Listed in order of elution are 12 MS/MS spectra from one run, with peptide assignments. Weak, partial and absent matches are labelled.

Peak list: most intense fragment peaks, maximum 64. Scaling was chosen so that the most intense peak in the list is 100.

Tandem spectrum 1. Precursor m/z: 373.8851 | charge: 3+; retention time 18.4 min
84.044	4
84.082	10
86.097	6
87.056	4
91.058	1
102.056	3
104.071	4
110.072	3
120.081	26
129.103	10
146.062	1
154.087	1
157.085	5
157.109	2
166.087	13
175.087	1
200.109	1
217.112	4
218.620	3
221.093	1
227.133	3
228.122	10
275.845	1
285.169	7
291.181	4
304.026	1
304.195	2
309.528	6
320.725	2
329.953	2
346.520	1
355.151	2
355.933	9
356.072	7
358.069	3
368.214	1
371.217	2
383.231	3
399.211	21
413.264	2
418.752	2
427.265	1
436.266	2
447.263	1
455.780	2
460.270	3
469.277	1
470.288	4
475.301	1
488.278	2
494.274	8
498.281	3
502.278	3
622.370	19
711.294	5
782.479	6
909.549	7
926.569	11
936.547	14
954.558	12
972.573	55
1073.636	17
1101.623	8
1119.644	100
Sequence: RQNVKRATF [99%]
Calculated mass: 1118.6309 Da; Error: +2.3 ppm; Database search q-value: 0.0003; Precursor neutral mass: 1118.633 Da
Fragment assignments:
m/z 1119.644: p
m/z 120.081: imm(F)
m/z 399.211: b3
m/z 622.370: y5
m/z 936.547: b8-H2O
m/z 166.087: y1
m/z 954.558: b8
m/z 926.569: a8
m/z 84.082: imm(K-NH3)
m/z 494.274: y4
m/z 285.169: b2
m/z 782.479: b6
m/z 470.288: a4
m/z 84.044: imm(Q-NH3)
m/z 87.056: imm(N)
m/z 383.231: b6-NH3 2+
m/z 498.281: b4
m/z 418.752: b7-NH3 2+
m/z 371.217: a3
m/z 200.109: b3 2+
m/z 368.214: p-NH3 3+
m/z 469.277: b8-NH3 2+
m/z 427.265: b7 2+

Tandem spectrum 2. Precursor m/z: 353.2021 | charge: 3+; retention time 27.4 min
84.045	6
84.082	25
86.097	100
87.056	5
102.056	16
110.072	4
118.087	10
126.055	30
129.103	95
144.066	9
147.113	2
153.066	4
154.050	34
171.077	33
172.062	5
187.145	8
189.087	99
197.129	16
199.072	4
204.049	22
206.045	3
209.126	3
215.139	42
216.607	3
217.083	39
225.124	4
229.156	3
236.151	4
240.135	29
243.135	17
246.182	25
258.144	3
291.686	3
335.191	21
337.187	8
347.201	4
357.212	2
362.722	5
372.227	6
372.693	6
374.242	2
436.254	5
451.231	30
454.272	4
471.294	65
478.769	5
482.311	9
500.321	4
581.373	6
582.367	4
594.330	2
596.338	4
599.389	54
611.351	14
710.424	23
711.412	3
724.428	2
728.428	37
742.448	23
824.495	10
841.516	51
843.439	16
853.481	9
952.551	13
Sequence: SELEKPQKV [99%]
Calculated mass: 1056.5815 Da; Error: +2.8 ppm; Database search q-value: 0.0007; Precursor neutral mass: 1056.584 Da
Fragment assignments:
m/z 86.097: imm(L/I)
m/z 189.087: a2
m/z 471.294: y4
m/z 599.389: y5
m/z 841.516: y7
m/z 215.139: EL-CO internal
m/z 217.083: b2
m/z 728.428: y6
m/z 240.135: EK-H2O internal
m/z 246.182: y2
m/z 84.082: imm(K-NH3)
m/z 710.424: y6-H2O
m/z 243.135: EL internal
m/z 102.056: imm(E)
m/z 952.551: y8-H2O
m/z 118.087: y1
m/z 824.495: y7-NH3
m/z 482.311: KPQK internal
m/z 84.045: imm(E-H2O)
m/z 582.367: y5-NH3
m/z 225.124: EL-H2O internal
m/z 454.272: y4-NH3
m/z 199.072: b2-H2O
m/z 347.201: p-H2O 3+
m/z 236.151: y4 2+
m/z 229.156: y2-NH3
m/z 291.686: y5-NH3 2+
m/z 258.144: EK internal
m/z 711.412: y6-NH3
m/z 374.242: y3
m/z 357.212: y3-NH3

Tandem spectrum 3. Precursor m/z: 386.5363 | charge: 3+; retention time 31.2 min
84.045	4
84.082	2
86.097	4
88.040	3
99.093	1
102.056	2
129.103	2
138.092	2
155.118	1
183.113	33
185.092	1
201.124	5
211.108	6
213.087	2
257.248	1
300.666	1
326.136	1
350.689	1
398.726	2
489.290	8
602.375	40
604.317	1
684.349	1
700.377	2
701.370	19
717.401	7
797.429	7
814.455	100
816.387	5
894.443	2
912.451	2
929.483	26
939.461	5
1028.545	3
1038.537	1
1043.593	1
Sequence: EVDPDGRRTL [99%]
Calculated mass: 1156.5836 Da; Error: +2.9 ppm; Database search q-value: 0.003; Precursor neutral mass: 1156.587 Da
Fragment assignments:
m/z 814.455: y7
m/z 602.375: y5
m/z 929.483: y8
m/z 717.401: y6
m/z 797.429: y7-NH3
m/z 211.108: b2-H2O
m/z 201.124: a2
m/z 84.045: imm(E-H2O)
m/z 86.097: imm(L/I)
m/z 88.040: imm(D)
m/z 1028.545: y9
m/z 700.377: y6-NH3
m/z 912.451: y8-NH3
m/z 213.087: DP internal
m/z 102.056: a1
m/z 398.726: y7-H2O 2+
m/z 326.136: b3-H2O
m/z 185.092: DP-CO internal
m/z 350.689: y6-NH3 2+

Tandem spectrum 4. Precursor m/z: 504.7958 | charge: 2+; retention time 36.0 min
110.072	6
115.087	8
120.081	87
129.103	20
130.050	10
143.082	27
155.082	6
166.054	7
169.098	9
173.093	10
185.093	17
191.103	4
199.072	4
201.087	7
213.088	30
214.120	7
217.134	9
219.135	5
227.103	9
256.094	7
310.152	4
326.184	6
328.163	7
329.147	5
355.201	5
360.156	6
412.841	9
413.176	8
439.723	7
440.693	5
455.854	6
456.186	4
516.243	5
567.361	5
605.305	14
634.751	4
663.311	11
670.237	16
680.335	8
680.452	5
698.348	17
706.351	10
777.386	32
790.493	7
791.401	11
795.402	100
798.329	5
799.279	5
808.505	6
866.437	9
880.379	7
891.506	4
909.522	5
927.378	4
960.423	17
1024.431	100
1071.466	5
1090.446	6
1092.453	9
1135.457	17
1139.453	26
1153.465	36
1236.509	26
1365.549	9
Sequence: AEQLIKHAV [90%]
Calculated mass: 1007.5764 Da; Error: +0.7 ppm; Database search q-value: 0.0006; Precursor neutral mass: 1007.577 Da
Fragment assignments:
m/z 173.093: a2
m/z 201.087: b2
m/z 808.505: y7
m/z 326.184: y3
m/z 110.072: imm(H)
m/z 329.147: b3
m/z 567.361: y5
m/z 680.452: y6
m/z 891.506: b8

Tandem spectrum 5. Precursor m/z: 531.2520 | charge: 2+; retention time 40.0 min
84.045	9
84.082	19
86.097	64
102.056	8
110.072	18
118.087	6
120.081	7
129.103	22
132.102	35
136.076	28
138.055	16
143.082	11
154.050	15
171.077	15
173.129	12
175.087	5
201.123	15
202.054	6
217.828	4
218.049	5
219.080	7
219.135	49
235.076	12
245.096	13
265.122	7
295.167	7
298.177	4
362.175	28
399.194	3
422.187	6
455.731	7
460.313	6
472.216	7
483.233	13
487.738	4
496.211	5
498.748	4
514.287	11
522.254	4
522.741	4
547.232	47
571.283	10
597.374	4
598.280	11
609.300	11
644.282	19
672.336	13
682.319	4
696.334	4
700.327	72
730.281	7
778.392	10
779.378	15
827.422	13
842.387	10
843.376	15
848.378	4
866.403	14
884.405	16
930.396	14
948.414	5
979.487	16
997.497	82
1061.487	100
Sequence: SM(ox)DDHKLSL [99%]
Calculated mass: 1060.4859 Da; Error: +3.3 ppm; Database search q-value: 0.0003; Precursor neutral mass: 1060.489 Da
Fragment assignments:
m/z 86.097: imm(L/I)
m/z 219.135: y2
m/z 132.102: y1
m/z 84.082: imm(K-NH3)
m/z 110.072: imm(H)
m/z 171.077: b2-CH4SO
m/z 201.123: y2-H2O
m/z 843.376: b7
m/z 866.403: b8-CH4SO
m/z 930.396: b8
m/z 827.422: y7
m/z 235.076: b2
m/z 730.281: b6
m/z 422.187: b7 2+
m/z 460.313: y4
m/z 487.738: y8 2+
m/z 522.254: p-H2O 2+
m/z 597.374: y5
m/z 522.741: p-NH3 2+

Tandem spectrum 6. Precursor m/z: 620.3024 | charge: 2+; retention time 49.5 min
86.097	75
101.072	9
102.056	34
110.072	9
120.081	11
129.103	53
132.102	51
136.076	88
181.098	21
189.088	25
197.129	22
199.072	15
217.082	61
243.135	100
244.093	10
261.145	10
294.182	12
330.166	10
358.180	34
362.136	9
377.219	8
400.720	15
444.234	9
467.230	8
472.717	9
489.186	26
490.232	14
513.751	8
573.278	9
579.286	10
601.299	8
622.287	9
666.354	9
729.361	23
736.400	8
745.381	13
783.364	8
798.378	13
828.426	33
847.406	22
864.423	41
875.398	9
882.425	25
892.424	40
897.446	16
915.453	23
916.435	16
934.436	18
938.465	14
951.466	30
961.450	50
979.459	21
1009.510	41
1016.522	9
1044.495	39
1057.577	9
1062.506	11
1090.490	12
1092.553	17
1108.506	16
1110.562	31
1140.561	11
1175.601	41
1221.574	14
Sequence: M(ox)PIKDQYSEL [99%]
Calculated mass: 1238.5853 Da; Error: +4.0 ppm; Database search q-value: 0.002; Precursor neutral mass: 1238.590 Da
Fragment assignments:
m/z 243.135: y2-H2O
m/z 136.076: imm(Y)
m/z 86.097: imm(L/I)
m/z 217.082: SE internal
m/z 132.102: y1
m/z 961.450: b8-H2O
m/z 892.424: b7
m/z 1044.495: b9-CH4SO
m/z 358.180: b3
m/z 102.056: imm(E)
m/z 828.426: b7-CH4SO
m/z 951.466: a8
m/z 882.425: y7
m/z 189.088: SE-CO internal
m/z 729.361: b6
m/z 915.453: b8-CH4SO
m/z 181.098: b2-CH4SO
m/z 979.459: b8
m/z 1092.553: y9
m/z 1108.506: b9
m/z 199.072: SE-H2O internal
m/z 490.232: b8 2+
m/z 1090.490: b9-H2O
m/z 294.182: b3-CH4SO
m/z 244.093: DQ internal
m/z 261.145: y2
m/z 330.166: y3-H2O
m/z 101.072: imm(Q)
m/z 875.398: b7-NH3
m/z 601.299: b5

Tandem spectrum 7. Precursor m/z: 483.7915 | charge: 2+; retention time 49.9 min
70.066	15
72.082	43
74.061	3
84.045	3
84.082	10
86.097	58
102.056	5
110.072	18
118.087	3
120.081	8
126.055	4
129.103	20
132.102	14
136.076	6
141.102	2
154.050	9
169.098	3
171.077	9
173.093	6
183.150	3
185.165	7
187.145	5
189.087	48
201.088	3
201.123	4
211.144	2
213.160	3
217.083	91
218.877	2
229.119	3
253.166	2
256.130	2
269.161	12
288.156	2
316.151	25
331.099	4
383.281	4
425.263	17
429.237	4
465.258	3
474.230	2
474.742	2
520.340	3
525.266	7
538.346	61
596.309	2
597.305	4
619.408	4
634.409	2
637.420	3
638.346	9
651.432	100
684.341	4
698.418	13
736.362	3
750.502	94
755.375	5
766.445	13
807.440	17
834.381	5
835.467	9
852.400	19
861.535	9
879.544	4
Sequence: SEVLLRHI [99%]
Calculated mass: 965.5658 Da; Error: +2.7 ppm; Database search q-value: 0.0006; Precursor neutral mass: 965.568 Da
Fragment assignments:
m/z 651.432: y5
m/z 750.502: y6
m/z 217.083: b2
m/z 538.346: y4
m/z 86.097: imm(L/I)
m/z 189.087: a2
m/z 72.082: imm(V)
m/z 316.151: b3
m/z 110.072: imm(H)
m/z 425.263: y3
m/z 132.102: y1
m/z 698.418: b6
m/z 269.161: y2
m/z 861.535: y7-H2O
m/z 185.165: VL-CO internal
m/z 102.056: imm(E)
m/z 879.544: y7
m/z 201.123: EV-CO internal
m/z 429.237: b4
m/z 84.045: imm(E-H2O)
m/z 520.340: y4-H2O
m/z 229.119: EV internal
m/z 213.160: VL internal
m/z 634.409: y5-NH3
m/z 288.156: a3

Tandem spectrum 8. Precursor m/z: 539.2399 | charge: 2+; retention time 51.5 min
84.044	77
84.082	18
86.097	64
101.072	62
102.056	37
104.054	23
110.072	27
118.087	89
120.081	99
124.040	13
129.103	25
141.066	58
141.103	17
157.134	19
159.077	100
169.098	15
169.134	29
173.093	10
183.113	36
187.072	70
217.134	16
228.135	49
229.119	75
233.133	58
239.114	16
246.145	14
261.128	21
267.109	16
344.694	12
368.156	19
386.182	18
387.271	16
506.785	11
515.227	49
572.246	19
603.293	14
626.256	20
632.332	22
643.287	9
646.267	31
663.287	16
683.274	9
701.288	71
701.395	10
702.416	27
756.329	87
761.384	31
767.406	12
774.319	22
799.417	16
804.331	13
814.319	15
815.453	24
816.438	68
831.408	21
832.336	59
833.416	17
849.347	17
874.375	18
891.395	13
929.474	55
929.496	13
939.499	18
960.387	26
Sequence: GEFTHEMQV [99%]
Calculated mass: 1076.4597 Da; Error: +5.1 ppm; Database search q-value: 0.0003; Precursor neutral mass: 1076.465 Da
Fragment assignments:
m/z 159.077: a2
m/z 120.081: imm(F)
m/z 118.087: y1
m/z 84.044: imm(E-H2O)
m/z 229.119: y2-NH3
m/z 701.288: b6
m/z 187.072: b2
m/z 101.072: imm(Q)
m/z 832.336: b7
m/z 515.227: EFTH internal
m/z 228.135: y2-H2O
m/z 102.056: imm(E)
m/z 110.072: imm(H)
m/z 960.387: b8
m/z 104.054: imm(M)
m/z 626.256: y5-NH3
m/z 368.156: THE internal
m/z 572.246: b5
m/z 386.182: FTH internal
m/z 874.375: y7-NH3
m/z 814.319: b7-H2O
m/z 246.145: y2
m/z 891.395: y7
m/z 804.331: a7
m/z 643.287: y5
m/z 683.274: b6-H2O

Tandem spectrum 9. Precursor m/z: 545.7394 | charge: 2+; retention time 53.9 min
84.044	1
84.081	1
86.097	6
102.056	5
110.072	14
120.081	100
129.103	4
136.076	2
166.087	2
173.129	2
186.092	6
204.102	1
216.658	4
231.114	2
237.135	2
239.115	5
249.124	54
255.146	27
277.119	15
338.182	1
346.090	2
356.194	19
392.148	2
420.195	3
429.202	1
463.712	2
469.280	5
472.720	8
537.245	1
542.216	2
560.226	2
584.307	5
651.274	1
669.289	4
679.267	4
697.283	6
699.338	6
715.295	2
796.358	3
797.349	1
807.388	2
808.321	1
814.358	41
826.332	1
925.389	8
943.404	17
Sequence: FEDDDITHV [99%]
Calculated mass: 1089.4615 Da; Error: +2.5 ppm; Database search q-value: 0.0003; Precursor neutral mass: 1089.464 Da
Fragment assignments:
m/z 120.081: imm(F)
m/z 249.124: a2
m/z 814.358: y7
m/z 255.146: y2
m/z 356.194: y3
m/z 943.404: y8
m/z 277.119: b2
m/z 110.072: imm(H)
m/z 925.389: y8-H2O
m/z 86.097: imm(L/I)
m/z 699.338: y6
m/z 102.056: imm(E)
m/z 239.115: TH internal
m/z 469.280: y4
m/z 584.307: y5
m/z 796.358: y7-H2O
m/z 237.135: y2-H2O
m/z 392.148: b3
m/z 346.090: DDD internal
m/z 338.182: y3-H2O
m/z 84.044: imm(E-H2O)

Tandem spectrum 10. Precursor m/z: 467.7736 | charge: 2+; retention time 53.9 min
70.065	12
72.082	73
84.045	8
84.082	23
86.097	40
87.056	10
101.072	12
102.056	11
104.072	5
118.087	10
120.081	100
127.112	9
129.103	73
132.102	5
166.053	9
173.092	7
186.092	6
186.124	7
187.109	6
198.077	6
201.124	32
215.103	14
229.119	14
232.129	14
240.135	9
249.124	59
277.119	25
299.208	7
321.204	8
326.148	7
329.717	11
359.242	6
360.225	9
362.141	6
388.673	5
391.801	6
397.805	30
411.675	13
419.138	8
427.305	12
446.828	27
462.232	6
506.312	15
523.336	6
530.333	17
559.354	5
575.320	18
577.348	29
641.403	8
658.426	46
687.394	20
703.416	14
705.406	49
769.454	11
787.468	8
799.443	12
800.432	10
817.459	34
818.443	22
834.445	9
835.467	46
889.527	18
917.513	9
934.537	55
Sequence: FEKGLKNV [99%]
Calculated mass: 933.5284 Da; Error: +4.6 ppm; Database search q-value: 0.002; Precursor neutral mass: 933.533 Da
Fragment assignments:
m/z 120.081: imm(F)
m/z 72.082: imm(V)
m/z 249.124: a2
m/z 934.537: p
m/z 658.426: y6
m/z 86.097: imm(L/I)
m/z 817.459: b7
m/z 277.119: b2
m/z 84.082: imm(K-NH3)
m/z 575.320: b5
m/z 530.333: y5
m/z 703.416: b6
m/z 232.129: y2
m/z 215.103: y2-NH3
m/z 427.305: KGLK internal
m/z 799.443: b7-H2O
m/z 769.454: y7-H2O
m/z 102.056: imm(E)
m/z 329.717: y6 2+
m/z 800.432: b7-NH3
m/z 87.056: imm(N)
m/z 118.087: y1
m/z 360.225: y3
m/z 641.403: y6-NH3
m/z 787.468: y7
m/z 321.204: y6-NH3 2+
m/z 84.045: imm(E-H2O)
m/z 299.208: KGL internal
m/z 186.124: KG internal
m/z 462.232: b4

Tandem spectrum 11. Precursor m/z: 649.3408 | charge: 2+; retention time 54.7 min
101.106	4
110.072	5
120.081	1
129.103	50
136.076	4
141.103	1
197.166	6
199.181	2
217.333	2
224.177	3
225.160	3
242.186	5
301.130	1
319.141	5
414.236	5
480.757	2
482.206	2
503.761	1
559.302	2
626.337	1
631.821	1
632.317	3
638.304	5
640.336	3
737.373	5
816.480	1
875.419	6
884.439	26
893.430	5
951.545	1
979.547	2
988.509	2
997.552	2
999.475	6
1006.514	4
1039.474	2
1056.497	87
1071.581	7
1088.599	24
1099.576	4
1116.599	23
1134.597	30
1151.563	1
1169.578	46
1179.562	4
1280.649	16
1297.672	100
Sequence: KLGDFVRYHY [99%]
Calculated mass: 1296.6615 Da; Error: +4.3 ppm; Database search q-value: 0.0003; Precursor neutral mass: 1296.667 Da
Fragment assignments:
m/z 1297.672: p
m/z 1056.497: y8
m/z 1169.578: y9
m/z 884.439: y6
m/z 1088.599: a9
m/z 1116.599: b9
m/z 999.475: y7
m/z 110.072: imm(H)
m/z 737.373: y5
m/z 319.141: y2
m/z 242.186: b2
m/z 638.304: y4
m/z 414.236: b4
m/z 101.106: a1
m/z 136.076: imm(Y)
m/z 1099.576: b9-NH3
m/z 640.336: p-H2O 2+
m/z 224.177: b2-H2O
m/z 225.160: b2-NH3
m/z 1039.474: y8-NH3
m/z 979.547: b8
m/z 482.206: y3
m/z 951.545: a8
m/z 816.480: b7
m/z 301.130: y2-H2O
m/z 120.081: imm(F)
m/z 1151.563: y9-H2O

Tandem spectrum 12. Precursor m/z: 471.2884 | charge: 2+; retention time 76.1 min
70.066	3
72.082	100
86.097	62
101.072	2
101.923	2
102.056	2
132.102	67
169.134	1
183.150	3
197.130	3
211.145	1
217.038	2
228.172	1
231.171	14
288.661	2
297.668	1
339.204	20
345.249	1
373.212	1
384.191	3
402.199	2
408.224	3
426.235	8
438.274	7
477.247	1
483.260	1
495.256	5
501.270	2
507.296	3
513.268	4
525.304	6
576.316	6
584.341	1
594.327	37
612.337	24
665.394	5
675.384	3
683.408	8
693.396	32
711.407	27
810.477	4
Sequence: VPIQSSVVL [80%]; alternatively LPNTSVVIV [15%]
Different peptides fit this precursor.
Precursor neutral mass: 940.562 Da
Fragment assignments (first sequence):
m/z 72.082: imm(V)
m/z 132.102: y1
m/z 86.097: imm(L/I)
m/z 594.327: b6-H2O
m/z 693.396: b7-H2O
m/z 711.407: b7
m/z 612.337: b6
m/z 339.204: PIQ internal
m/z 231.171: y2
m/z 683.408: a7
m/z 426.235: PIQS internal
m/z 438.274: b4
m/z 525.304: b5
m/z 513.268: PIQSS internal
m/z 810.477: b8
m/z 197.130: b2
m/z 507.296: b5-H2O
m/z 70.066: imm(P)
m/z 183.150: PI-CO internal
m/z 402.199: QSSV internal
m/z 101.072: imm(Q)
m/z 584.341: a6
m/z 169.134: a2
m/z 373.212: SSVV internal
m/z 211.145: PI internal

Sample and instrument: The specimen is from Homo sapiens. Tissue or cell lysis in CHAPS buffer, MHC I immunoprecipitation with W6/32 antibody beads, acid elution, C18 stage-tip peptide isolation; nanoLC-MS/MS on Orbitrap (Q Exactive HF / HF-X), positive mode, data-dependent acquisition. The sample: extract: MHC class I immunoprecipitated peptides. Measurement was carried out with no protease digestion.